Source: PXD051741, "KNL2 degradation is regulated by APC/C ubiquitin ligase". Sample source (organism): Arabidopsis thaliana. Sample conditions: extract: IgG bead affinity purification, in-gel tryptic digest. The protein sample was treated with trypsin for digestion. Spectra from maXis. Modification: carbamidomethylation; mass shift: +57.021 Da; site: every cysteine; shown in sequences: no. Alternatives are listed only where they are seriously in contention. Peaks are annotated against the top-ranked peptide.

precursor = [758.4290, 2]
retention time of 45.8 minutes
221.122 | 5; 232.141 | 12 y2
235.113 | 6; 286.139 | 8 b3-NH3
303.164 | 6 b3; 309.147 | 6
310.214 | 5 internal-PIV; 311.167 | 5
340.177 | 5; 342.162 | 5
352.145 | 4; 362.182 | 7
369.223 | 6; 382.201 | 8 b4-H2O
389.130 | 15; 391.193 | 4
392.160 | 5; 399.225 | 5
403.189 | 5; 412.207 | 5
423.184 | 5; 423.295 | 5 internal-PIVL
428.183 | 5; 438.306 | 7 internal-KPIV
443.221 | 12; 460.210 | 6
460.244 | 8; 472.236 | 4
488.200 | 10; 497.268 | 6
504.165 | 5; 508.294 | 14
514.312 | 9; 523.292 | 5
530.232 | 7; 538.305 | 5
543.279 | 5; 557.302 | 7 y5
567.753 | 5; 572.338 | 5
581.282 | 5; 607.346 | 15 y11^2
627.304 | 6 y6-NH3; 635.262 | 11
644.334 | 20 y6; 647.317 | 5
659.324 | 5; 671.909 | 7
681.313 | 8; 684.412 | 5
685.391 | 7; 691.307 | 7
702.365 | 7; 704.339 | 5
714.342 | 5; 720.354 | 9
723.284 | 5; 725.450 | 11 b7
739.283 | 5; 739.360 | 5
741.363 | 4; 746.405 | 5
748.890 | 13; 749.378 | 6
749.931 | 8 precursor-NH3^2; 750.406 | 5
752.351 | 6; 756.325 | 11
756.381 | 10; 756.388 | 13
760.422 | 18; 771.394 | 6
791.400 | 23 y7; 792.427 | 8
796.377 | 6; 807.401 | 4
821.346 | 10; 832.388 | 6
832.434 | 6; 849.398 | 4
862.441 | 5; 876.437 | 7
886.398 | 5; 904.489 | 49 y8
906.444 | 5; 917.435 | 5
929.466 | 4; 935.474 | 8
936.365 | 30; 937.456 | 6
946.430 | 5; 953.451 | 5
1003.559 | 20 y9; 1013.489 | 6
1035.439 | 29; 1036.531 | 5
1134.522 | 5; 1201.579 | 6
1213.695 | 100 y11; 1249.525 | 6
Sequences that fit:
1) SSKPIVLFSIPDGR (99%)
Modified residues: none
Formula: C69H114N18O20
Calculated monoisotopic mass: 1514.8457 Da
Precursor error: -1.5 ppm
Explained intensity: 34%
Backbone bonds with an ion: 7 of 13
Precursor neutral mass: 1514.843 Da